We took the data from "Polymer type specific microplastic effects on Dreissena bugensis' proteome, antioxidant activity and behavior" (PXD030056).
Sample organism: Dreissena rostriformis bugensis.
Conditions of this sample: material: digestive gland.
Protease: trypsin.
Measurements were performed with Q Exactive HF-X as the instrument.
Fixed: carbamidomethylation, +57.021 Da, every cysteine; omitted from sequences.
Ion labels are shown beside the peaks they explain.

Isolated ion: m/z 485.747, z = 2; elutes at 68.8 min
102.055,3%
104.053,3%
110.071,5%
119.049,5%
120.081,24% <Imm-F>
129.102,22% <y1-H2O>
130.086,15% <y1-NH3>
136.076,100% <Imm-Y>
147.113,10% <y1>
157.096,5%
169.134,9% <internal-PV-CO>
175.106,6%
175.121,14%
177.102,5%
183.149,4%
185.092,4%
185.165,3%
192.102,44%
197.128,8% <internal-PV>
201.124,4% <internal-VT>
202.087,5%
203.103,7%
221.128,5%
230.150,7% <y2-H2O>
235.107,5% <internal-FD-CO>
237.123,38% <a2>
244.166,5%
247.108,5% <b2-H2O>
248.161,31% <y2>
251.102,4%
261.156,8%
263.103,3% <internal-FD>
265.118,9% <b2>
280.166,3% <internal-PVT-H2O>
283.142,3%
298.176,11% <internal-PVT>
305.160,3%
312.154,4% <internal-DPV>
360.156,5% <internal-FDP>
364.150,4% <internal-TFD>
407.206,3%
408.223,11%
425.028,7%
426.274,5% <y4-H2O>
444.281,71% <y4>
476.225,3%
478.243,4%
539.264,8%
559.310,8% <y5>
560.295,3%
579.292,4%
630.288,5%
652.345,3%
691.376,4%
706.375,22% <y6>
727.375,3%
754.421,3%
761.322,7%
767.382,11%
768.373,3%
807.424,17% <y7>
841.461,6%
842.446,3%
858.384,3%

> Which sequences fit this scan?
YTFDPVTK
Reliability: 0.99

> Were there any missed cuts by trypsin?
Missed cleavages: none.

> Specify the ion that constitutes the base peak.
It is Imm-Y at m/z 136.076: the immonium ion of tyrosine.